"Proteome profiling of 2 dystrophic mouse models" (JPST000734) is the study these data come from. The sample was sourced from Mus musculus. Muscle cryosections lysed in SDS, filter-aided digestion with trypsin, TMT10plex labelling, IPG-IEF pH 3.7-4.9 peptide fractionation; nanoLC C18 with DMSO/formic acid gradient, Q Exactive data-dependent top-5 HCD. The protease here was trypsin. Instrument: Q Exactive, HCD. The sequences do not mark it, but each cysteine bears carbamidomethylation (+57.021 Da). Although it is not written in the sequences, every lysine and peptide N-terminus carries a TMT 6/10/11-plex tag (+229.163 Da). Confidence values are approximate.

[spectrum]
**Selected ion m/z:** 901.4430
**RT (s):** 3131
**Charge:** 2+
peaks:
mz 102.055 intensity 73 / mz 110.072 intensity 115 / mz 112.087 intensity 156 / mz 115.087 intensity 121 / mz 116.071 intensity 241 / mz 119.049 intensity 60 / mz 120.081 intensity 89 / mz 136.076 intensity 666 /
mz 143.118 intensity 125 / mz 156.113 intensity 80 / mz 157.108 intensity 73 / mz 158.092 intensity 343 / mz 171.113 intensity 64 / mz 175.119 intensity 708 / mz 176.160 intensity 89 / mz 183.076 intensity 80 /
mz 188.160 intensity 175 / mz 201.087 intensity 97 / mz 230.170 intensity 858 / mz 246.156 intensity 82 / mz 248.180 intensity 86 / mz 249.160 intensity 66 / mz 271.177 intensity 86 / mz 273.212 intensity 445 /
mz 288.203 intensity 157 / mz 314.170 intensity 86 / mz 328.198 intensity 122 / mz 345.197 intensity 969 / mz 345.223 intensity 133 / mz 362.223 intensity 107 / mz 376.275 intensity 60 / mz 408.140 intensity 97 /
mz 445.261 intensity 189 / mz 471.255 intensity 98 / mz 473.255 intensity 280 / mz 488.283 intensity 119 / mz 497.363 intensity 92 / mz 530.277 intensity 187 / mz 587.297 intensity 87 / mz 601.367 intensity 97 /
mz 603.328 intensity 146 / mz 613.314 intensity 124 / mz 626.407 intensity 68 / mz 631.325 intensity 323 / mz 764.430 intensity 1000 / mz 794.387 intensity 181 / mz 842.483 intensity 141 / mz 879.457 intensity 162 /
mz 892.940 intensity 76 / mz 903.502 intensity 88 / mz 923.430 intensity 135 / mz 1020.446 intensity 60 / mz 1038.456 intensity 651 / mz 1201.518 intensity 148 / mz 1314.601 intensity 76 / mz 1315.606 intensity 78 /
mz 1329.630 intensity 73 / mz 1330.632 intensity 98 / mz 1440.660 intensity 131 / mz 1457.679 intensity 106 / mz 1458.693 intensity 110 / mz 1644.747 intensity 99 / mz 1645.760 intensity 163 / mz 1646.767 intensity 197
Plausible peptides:
#1 DQGTYEDYLE(+14.02)GLR	90%
Monoisotopic mass: 1800.8733 Da | Mass error: -1.0 ppm | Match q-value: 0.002 | Taxon: Mus musculus | Precursor neutral mass: 1800.871 Da | Order not fixed by the main ion series: none
Fragment ions:
ion	m/z
E immonium	102.055
R-NH3 immonium	112.087
Y immonium	136.076
internal GL-CO	143.118
y1-H2O	157.108
y1-NH3	158.092
internal GL	171.113
y1	175.119
internal E(+14.02)G-H2O	183.076
internal E(+14.02)G	201.087
cleaved tag	230.170
y2-NH3	271.177
y2	288.203
internal LE(+14.02)G	314.170
y3-NH3	328.198
b1	345.197
y3	345.223
internal YED	408.140
a2	445.261
y4-NH3	471.255
b2	473.255
y4	488.283
b3	530.277
y5	601.367
a4	603.328
b4-H2O	613.314
b4	631.325
y6	764.430
b5	794.387
y7	879.457
b6	923.430
b7-H2O	1020.446
b7	1038.456
b8	1201.518
b9	1314.601
b9 isotope	1315.606
y11	1329.630
y11 isotope	1330.632